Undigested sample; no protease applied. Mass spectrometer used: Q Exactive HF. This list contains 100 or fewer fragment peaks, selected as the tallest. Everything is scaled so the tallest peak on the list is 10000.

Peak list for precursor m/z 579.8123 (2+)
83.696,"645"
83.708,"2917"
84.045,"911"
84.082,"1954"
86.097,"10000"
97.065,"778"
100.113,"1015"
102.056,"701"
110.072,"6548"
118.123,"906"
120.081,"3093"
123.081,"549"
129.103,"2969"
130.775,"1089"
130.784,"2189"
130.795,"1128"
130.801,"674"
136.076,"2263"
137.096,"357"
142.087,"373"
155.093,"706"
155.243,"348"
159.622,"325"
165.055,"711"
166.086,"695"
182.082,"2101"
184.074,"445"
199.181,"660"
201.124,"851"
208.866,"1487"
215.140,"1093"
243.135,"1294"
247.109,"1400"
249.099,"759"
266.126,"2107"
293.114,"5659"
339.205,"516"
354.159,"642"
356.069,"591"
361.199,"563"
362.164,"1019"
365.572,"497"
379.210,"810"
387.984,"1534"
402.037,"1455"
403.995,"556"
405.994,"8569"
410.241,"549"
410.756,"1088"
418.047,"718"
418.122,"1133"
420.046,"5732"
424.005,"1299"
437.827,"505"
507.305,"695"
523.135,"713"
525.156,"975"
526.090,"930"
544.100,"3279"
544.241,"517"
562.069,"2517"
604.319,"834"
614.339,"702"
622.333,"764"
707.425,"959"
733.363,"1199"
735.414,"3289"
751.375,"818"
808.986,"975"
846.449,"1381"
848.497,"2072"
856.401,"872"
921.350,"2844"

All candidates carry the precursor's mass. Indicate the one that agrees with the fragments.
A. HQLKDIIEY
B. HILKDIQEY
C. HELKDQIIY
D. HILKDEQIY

The answer is HQLKDIIEY, option A.

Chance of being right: 0.99
Annotated peaks:
mz,ion
84.05,immonium E-H2O
84.08,immonium K-NH3
86.10,immonium L/I
102.06,immonium E
110.07,immonium H
136.08,immonium Y
182.08,y1+
249.10,b2-NH3+
266.13,b2+
293.11,y2-H2O+
361.20,b3-H2O+
379.21,b3+
507.31,b4+
604.32,b5-H2O+
622.33,b5+
707.43,a6+
735.41,b6+
848.50,b7+